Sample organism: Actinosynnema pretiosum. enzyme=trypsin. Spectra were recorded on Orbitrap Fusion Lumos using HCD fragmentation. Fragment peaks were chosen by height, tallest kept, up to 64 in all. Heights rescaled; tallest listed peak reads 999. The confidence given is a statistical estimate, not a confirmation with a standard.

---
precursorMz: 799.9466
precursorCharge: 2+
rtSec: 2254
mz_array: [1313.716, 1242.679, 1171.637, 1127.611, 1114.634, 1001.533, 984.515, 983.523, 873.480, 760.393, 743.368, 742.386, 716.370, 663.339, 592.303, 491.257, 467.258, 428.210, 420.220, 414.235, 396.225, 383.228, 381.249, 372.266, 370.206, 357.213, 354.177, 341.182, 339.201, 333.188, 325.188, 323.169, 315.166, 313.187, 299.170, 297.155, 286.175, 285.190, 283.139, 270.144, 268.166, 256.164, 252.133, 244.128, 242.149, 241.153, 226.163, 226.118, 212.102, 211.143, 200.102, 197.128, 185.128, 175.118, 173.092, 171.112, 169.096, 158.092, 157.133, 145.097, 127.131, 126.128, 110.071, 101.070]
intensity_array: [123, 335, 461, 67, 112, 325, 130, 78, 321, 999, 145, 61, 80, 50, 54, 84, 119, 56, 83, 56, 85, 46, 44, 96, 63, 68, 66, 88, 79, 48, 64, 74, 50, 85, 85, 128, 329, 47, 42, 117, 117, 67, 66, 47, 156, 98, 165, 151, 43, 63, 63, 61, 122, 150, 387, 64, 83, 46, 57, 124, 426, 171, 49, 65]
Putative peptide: TALAAGLQLPATASTGR
Confidence: high, 99%
Elemental formula: C68H119N21O23
Monoisotopic mass: 1597.8788 Da
Share of listed intensity explained: 76%
Order not shown by the fragments: T1-A2, G6-L7, T15-G16
Fragment annotation: 101.070: imm. Q | 145.097: a2 | 157.133: AL-CO internal | 158.092: y1-NH3 | 169.096: PA internal | 171.112: GL internal | 173.092: b2 | 175.118: y1 | 185.128: AL internal | 200.102: AAG internal | 211.143: LP internal | 226.118: ATA-H2O internal | 242.149: LQ internal | 244.128: ATA internal | 252.133: PAT-H2O internal | 256.164: ALA internal | 268.166: b3-H2O | 270.144: PAT internal | 286.175: b3 | 299.170: GLQ internal | 313.187: LAAG internal | 333.188: y3 | 339.201: b4-H2O | 341.182: PATA internal | 357.213: b4 | 370.206: AGLQ internal | 383.228: LPAT internal | 420.220: y4 | 428.210: PATAS internal | 467.258: b6-H2O | 491.257: y5 | 592.303: y6 | 663.339: y7 | 742.386: y8-H2O | 743.368: y8-NH3 | 760.393: y8 | 873.480: y9 | 983.523: y10-H2O | 984.515: y10-NH3 | 1001.533: y10 | 1171.637: y12 | 1242.679: y13 | 1313.716: y14